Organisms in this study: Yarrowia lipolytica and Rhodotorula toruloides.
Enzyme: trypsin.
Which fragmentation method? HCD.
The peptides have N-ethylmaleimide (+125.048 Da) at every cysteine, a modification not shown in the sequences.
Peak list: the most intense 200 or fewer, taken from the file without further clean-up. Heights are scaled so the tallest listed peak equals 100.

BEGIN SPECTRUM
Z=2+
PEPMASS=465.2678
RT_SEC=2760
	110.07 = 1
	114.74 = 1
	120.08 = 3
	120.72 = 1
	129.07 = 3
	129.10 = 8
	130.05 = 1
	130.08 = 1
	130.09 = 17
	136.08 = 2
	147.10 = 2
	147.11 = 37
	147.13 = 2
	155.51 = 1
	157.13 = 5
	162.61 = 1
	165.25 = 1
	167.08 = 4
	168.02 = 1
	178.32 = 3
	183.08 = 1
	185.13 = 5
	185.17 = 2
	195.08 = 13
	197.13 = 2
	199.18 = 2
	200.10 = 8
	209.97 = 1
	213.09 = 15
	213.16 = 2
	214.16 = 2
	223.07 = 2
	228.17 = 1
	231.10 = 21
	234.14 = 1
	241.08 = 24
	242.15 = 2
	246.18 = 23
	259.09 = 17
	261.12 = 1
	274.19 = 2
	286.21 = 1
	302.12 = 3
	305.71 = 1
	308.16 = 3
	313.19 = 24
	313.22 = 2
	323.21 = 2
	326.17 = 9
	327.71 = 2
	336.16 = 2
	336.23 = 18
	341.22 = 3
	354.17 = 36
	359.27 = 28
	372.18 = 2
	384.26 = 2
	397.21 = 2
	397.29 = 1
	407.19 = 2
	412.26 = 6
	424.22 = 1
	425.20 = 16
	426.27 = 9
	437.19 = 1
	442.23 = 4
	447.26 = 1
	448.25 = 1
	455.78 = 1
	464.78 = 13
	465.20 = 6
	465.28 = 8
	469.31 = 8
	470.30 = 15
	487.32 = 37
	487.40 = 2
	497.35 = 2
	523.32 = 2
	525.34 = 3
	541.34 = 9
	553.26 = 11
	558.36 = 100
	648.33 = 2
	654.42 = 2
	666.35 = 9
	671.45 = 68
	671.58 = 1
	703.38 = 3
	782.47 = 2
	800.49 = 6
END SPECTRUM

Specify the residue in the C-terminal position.
Residue: lysine (K).

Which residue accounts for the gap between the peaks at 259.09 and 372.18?
Delta = 113.09; match: leucine or isoleucine (L/I) (residue mass 113.08).

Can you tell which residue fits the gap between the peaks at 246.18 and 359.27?
The peaks are 113.09 apart, matching leucine or isoleucine (L/I) with residue mass 113.08.

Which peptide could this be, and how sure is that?
EELAQLVK
Posterior probability: 0.99

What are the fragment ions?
[(129.10, "y1-H2O+"), (130.09, "y1-NH3+"), (147.11, "y1+"), (157.13, "internal-LA-CO"), (185.13, "internal-LA"), (185.17, "internal-LV-CO"), (200.10, "internal-AQ"), (213.16, "internal-LV"), (214.16, "internal-QL-CO"), (228.17, "y2-H2O+"), (231.10, "a2+"), (241.08, "b2-H2O+"), (242.15, "internal-QL"), (246.18, "y2+"), (259.09, "b2+"), (313.19, "internal-LAQ"), (327.71, "y6-NH3++"), (336.23, "y6++"), (341.22, "internal-QLV"), (354.17, "b3-H2O+"), (359.27, "y3+"), (372.18, "b3+"), (412.26, "internal-AQLV"), (425.20, "b4-H2O+"), (426.27, "internal-LAQL"), (442.23, "internal-ELAQ"), (469.31, "y4-H2O+"), (470.30, "y4-NH3+"), (487.32, "y4+"), (541.34, "y5-NH3+"), (553.26, "b5-H2O+"), (558.36, "y5+"), (654.42, "y6-NH3+"), (666.35, "b6-H2O+"), (671.45, "y6+"), (782.47, "y7-H2O+"), (800.49, "y7+")]

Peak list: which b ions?
b2 and b3.

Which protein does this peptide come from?
3'-5' exonuclease domain-containing protein (FGENESH: predicted gene_2.234, A0A0K3C696, Rhodotorula toruloides), residues 595 to 602.

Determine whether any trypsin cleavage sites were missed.
The peptide contains none.